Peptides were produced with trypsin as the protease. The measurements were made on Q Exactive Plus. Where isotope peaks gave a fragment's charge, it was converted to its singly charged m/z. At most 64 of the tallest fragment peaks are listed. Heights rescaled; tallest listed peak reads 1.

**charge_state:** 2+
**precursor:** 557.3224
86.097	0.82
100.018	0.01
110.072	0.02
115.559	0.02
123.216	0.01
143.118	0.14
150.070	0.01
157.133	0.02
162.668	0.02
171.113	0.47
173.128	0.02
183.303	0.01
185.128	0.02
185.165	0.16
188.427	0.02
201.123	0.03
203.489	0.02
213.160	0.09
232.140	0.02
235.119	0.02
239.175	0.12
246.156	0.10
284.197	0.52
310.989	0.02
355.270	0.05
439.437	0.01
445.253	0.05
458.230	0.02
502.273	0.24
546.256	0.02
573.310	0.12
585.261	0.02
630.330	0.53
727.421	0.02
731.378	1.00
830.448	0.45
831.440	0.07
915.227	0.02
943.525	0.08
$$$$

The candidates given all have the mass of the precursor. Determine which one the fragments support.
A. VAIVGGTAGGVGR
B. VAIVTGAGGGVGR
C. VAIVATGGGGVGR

(B)

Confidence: firm
Fragment ions: {"86.10": "imm L/I", "143.12": "a2", "157.13": "int(AI-28)", "171.11": "b2", "173.13": "int(VT-28)", "185.13": "int(AI)", "185.17": "int(IV-28)", "201.12": "int(VT)", "213.16": "int(IV)", "232.14": "y2", "284.20": "b3", "445.25": "y5", "502.27": "y6", "573.31": "y7", "630.33": "y8", "731.38": "y9", "830.45": "y10", "943.53": "y11"}